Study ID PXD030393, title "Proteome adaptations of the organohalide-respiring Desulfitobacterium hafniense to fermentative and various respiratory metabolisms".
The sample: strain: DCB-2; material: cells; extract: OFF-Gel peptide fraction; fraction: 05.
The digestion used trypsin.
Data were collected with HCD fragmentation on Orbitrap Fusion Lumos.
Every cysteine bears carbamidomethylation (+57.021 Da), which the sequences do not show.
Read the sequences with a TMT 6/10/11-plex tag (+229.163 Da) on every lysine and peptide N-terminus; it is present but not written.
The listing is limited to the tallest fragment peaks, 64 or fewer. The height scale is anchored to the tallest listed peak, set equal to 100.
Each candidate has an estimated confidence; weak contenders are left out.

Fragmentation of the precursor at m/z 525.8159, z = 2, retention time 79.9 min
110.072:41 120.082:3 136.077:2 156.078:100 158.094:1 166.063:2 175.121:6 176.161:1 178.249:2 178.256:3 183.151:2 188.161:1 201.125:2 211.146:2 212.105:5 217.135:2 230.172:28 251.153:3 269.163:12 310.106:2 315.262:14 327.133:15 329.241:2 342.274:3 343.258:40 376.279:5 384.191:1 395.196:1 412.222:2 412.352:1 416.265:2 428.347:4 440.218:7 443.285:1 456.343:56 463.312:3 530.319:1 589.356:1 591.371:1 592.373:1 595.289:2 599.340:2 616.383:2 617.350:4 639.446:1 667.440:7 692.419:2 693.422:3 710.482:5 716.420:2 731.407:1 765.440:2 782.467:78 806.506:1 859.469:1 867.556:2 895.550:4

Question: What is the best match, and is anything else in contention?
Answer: ILPNDIH [90%]

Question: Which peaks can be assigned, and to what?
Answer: imm(H) = 110.07, y1 = 156.08, int LP-CO = 183.15, int LP = 211.15, int PN = 212.11, intact tag = 230.17, y2-H2O = 251.15, y2 = 269.16, a1 = 315.26, int PND = 327.13, b1 = 343.26, y3 = 384.19, a2 = 428.35, int LPND = 440.22, b2 = 456.34, y5 = 595.29, a4 = 639.45, b4 = 667.44, b5-NH3 = 765.44, b5 = 782.47, a6 = 867.56, b6 = 895.55

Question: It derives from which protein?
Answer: Spermidine/putrescine import ATP-binding protein PotA (potA, Q24XJ2), residues 334 to 340.

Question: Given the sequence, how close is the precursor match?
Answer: +9.5 ppm, based on a calculated m/z of 525.8109.